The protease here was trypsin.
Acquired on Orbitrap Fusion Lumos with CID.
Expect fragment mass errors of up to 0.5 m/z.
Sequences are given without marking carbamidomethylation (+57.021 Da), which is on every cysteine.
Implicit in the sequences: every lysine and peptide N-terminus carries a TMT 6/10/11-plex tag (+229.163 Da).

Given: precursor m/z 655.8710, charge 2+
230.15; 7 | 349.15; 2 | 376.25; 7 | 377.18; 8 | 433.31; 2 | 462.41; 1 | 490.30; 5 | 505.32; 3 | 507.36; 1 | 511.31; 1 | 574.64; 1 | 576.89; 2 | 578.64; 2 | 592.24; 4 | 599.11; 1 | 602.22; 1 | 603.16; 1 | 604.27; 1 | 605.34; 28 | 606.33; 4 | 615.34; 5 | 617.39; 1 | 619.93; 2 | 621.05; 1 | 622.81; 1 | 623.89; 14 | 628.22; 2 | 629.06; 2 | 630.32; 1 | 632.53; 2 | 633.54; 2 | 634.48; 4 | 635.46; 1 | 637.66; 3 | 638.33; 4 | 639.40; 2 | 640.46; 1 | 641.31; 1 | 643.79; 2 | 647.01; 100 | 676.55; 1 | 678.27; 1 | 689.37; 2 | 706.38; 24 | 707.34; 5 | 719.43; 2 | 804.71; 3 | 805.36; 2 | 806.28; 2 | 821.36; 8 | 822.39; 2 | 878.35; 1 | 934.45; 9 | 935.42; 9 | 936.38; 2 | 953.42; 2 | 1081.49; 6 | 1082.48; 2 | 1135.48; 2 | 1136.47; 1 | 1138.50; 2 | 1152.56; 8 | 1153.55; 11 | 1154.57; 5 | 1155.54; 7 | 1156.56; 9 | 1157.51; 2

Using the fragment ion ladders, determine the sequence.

Since the precursor at m/z 655.8710 has charge 2+, its neutral mass is 1309.727 Da.

y series, reading in from the C-terminus, initial value water plus a proton (19.018):
y1 376.25: +357.23 = K(+229.16)
y2 505.32: +129.07 = E
y3 592.24: +86.92 = S
y4 706.38: +114.14 = N
y6 934.45: +228.07 = a gap, perhaps D + L/I, or E + V, or M + P, or N + N
Interval from the last y ion to the full peptide (MH+): 376.28 = F with the terminal +229.16

b ladder, read from the N-terminal end, beginning with a proton (1.007):
b1 377.18: +376.17 = F with the terminal +229.16
b3 605.34: +228.16 = a gap, perhaps D + L/I, or E + V, or M + P, or N + N
b ion 935.42: +330.08 = a gap, left open
(MH+ - H2O) less the final b ion: 357.30 = K(+229.16)

Partial sequence: F[228.16]NSEK.

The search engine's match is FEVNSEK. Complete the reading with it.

228.16: EV, 228.111 by calculation
The whole peptide comes to 1309.728 Da, against 1309.727 measured.

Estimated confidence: 98%
Peak identities:
mz,ion
376.25,y1
505.32,y2
592.24,y3
706.38,y4
934.45,y6
377.18,b1
605.34,b3
935.42,b6
689.37,y4-NH3
647.01,p-H2O^2
606.33,b3 iso1
707.34,y4 iso1
936.38,b6 iso1